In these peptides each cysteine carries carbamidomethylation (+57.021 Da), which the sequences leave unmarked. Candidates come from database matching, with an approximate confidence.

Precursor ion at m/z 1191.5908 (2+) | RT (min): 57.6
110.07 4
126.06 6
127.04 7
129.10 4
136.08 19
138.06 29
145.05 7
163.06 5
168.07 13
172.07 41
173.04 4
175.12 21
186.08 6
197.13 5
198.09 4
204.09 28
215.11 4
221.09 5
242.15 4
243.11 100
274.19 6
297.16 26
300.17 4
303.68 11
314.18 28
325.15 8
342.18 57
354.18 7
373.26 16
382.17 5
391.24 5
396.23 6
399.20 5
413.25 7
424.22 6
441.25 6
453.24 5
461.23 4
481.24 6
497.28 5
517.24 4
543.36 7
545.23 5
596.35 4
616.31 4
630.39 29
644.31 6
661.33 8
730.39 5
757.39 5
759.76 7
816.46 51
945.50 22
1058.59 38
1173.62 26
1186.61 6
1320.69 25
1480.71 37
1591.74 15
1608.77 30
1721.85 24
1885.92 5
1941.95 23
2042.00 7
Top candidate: GNAVVGYLQCFDLEGESGLVVR, probability 0.98
Molecular formula: C104H164N28O34S
Theoretical neutral mass: 2381.1685 Da
Matched intensity: 73%
Bonds covered: 17 of 21
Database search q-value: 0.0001
Precursor neutral mass: 2381.167 Da
Order not shown by the fragments: G1-N2, G6-Y7, G15-E16, G18-L19
Peaks accounted for: {"imm Y": 136.08, "b2": 172.07, "y1": 175.12, "a3": 215.11, "internal GY": 221.09, "internal LQ": 242.15, "b3": 243.11, "y2": 274.19, "a4": 314.18, "b4-NH3": 325.15, "b4": 342.18, "y3": 373.26, "a5": 413.25, "b5-NH3": 424.22, "b5": 441.25, "b6-NH3": 481.24, "y5": 543.36, "y6": 630.39, "b7-NH3": 644.31, "b7": 661.33, "b8-NH3": 757.39, "y8": 816.46, "y9": 945.50, "y10": 1058.59, "y11": 1173.62, "y12": 1320.69, "y13": 1480.71, "y14-NH3": 1591.74, "y14": 1608.77, "y15": 1721.85, "y17": 1941.95}

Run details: Sample details: material: SDS-PAGE gel band of immunoprecipitate; treatment: immunoprecipitation with monoclonal antibody; extract: antibody pull-down, in-gel digest. The proteins had been digested by trypsin. Frag. method: HCD.